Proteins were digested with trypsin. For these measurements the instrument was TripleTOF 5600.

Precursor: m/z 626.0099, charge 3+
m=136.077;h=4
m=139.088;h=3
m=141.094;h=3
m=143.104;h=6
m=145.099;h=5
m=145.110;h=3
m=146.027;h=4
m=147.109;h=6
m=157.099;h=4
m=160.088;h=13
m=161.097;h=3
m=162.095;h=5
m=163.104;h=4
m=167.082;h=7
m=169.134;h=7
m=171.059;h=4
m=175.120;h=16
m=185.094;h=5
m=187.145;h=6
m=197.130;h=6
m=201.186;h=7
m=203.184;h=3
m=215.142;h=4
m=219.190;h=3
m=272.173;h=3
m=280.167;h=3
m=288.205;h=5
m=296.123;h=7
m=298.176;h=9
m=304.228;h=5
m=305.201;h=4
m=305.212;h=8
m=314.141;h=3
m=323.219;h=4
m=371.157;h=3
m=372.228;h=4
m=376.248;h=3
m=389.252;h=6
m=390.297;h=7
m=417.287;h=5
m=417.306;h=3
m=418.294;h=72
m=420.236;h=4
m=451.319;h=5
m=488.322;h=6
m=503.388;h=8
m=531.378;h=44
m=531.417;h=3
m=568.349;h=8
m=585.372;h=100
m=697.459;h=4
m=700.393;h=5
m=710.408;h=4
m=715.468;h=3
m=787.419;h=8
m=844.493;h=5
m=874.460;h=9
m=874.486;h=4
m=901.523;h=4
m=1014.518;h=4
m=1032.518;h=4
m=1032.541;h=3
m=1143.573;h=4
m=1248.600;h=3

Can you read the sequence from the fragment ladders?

A precursor at m/z 626.0099 with charge 3+ means a neutral mass of 1875.008 Da.

Take water plus a proton (19.018) as the start and read the y series from the C-terminus:
y1 175.120: +156.102 = R
y2 288.205: +113.085 = L/I
y3 389.252: +101.047 = T
y4 488.322: +99.070 = V
y5 585.372: +97.050 = P
y6 700.393: +115.021 = D
y7 787.419: +87.026 = S
y8 874.460: +87.041 = S
y10 1032.541: +158.081 = a gap, perhaps A + S, or G + T
y12 1248.600: +216.059 = a gap, perhaps D + T, or E + S
Beyond the last y ion, up to the whole peptide (MH+): 627.42 = a gap, not read here

b series (read from the N-terminus; start 1.007, a proton):
b1 418.294: +417.287 = L/I with the terminal +304.21
b2 531.378: +113.084 = L/I
b4 715.468: +184.090 = a gap, perhaps P + S
b5 844.493: +129.025 = E
b6 901.523: +57.030 = G

Between the cleavages of b 531.378 and y 1248.600, by the precursor mass: 97.04 = P
Between the cleavages of b 715.468 and y 1248.600, by the precursor mass: 87.05 = S
Between the cleavages of b 901.523 and y 874.460, by the precursor mass: 101.04 = T

The matched peptide is [iTRAQ8plex]-LLPSEGTSSDPVTLR, calculated mass 1875.026 Da. Note that the steps do not separate L from I.

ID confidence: 99%
Assigned peaks:
y1	175.120
y2	288.205
y3	389.252
y4	488.322
y5	585.372
y6	700.393
y7	787.419
y8	874.460
y10	1032.541
y12	1248.600
b1	418.294
b2	531.378
b4	715.468
b5	844.493
b6	901.523
y3-NH3	372.228
y5-NH3	568.349
y10-H2O	1014.518
y11-H2O	1143.573
b4-H2O	697.459
a1	390.297
a2	503.388
internal-LPS-H2O	280.167
internal-LPS	298.176
internal-PSEG	371.157
cleaved tag	305.212